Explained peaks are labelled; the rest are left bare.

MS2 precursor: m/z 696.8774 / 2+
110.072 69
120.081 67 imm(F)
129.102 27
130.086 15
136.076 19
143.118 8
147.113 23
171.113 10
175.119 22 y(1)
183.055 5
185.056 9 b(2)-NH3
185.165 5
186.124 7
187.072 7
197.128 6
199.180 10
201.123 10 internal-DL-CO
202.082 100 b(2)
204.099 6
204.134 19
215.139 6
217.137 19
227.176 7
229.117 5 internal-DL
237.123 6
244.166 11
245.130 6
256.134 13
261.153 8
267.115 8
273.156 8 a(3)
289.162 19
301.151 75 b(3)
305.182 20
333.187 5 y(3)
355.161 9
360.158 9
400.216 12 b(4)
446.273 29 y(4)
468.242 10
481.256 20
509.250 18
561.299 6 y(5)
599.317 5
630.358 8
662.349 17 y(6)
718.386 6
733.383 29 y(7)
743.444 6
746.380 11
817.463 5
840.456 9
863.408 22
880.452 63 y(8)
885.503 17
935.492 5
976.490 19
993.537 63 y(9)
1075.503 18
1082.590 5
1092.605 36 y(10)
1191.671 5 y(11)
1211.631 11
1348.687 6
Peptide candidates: {"SNVVLFATDLASR": 0.99}
Modifications: none
Measured neutral mass: 1391.740 Da
Residues the ladder does not order: S1-N2, A11-S12

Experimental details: The study covers Spodoptera frugiperda and Trichoplusia ni. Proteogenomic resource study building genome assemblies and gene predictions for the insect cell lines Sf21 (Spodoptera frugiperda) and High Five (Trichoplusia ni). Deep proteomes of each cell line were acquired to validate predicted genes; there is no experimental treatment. Sample details: strain: Sf21; material: cells; extract: tryptic peptides, high pH reversed-phase prefractionated; method: MaxQuant Andromeda peak list, HCD FTMS. The enzyme used for digestion was trypsin. Where isotope peaks gave a fragment's charge, it was converted to its singly charged m/z.